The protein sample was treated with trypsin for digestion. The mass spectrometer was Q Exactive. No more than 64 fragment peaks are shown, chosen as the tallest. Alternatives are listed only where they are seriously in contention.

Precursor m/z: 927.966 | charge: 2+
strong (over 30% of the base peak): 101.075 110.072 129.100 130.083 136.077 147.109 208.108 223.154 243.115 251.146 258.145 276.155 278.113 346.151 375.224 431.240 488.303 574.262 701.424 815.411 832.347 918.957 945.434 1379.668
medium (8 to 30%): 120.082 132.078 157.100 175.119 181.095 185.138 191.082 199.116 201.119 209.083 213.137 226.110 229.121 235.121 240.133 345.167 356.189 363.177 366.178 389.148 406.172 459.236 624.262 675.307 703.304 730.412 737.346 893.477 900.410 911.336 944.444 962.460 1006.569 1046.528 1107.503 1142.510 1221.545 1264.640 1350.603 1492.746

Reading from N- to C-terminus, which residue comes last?
The residue is lysine (K).

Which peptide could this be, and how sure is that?
QPHLDEEIYNQLVEK (confidence 0.99)

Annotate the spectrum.
276.155 y(2) +EK, 375.224 y(3) +V, 488.303 y(4) +L, 730.412 y(6) +NQ, 893.477 y(7) +Y, 1006.569 y(8) +I, 1264.640 y(10) +EE, 1379.668 y(11) +D, 1492.746 y(12) +L, 815.411 y(13)(2+) +H, 363.177 b(3) +QPH, 962.460 b(8), 258.145 y(2)-H2O, 208.108 b(2)-H2O, 345.167 b(3)-H2O, 346.151 b(3)-NH3, 459.236 b(4)-NH3, 574.262 b(5)-NH3, 703.304 b(6)-NH3, 832.347 b(7)-NH3, 944.444 b(8)-H2O, 945.434 b(8)-NH3, 1107.503 b(9)-H2O, 1221.545 b(10)-H2O, 1350.603 b(11)-NH3, 675.307 b(11)-H2O(2+), 918.957 prec-H2O(2+), 229.121 int LD, 235.121 int PH, 278.113 int YN, 366.178 int HLD, 406.172 int YNQ, 110.072 imm H, 136.077 imm Y

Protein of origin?
Temperature-induced lipocalin (TIL', Q38JD8), residues 129 to 143; it is shared, with other genes numbering 2.